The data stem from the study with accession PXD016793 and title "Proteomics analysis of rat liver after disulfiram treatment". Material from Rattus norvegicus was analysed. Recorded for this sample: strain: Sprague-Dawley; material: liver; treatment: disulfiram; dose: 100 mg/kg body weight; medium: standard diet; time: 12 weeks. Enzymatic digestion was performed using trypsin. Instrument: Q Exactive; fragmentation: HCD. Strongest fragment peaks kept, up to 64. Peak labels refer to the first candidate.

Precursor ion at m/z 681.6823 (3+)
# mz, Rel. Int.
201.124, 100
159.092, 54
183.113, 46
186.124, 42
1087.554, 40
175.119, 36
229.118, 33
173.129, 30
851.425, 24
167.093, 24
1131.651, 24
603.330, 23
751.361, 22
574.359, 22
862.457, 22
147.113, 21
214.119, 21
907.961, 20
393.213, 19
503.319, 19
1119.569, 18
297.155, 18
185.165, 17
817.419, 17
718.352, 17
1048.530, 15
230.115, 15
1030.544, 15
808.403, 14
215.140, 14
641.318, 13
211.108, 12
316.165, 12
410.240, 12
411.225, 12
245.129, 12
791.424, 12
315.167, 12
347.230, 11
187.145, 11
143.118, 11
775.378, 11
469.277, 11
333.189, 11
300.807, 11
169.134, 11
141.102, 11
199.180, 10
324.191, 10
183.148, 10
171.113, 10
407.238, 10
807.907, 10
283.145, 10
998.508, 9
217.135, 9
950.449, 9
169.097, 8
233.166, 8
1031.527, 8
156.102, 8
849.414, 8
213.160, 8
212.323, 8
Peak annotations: {"175.119": "y1 +R", "603.330": "y4 +LWE", "718.352": "y5 +D", "817.419": "y6 +V", "1030.544": "y8 +NV", "1087.554": "y9 +G", "641.318": "y10^2 +H[Carbamidomethyl]", "751.361": "y12^2 +GY", "807.907": "y13^2 +L", "851.425": "y14^2 +S", "907.961": "y15^2 +L", "229.118": "b2 +EV", "211.108": "b2-H2O", "324.191": "b3-H2O", "411.225": "b4-H2O", "201.124": "a2", "159.092": "immonium W", "808.403": "y13^2 iso1"}
Peptide candidates:
  EVLSLGYH[Carbamidomethyl]GNVVDLWER [very likely]
Modifications: carbamidomethylation on H8 | Formula: C92H139N25O28 | Calculated monoisotopic mass: 2042.0221 Da | Backbone bonds with an ion: 11 of 16 | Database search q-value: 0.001 | Source protein: Urocanate hydratase (Uroc1, D3ZIC2) | Protein positions: 308-324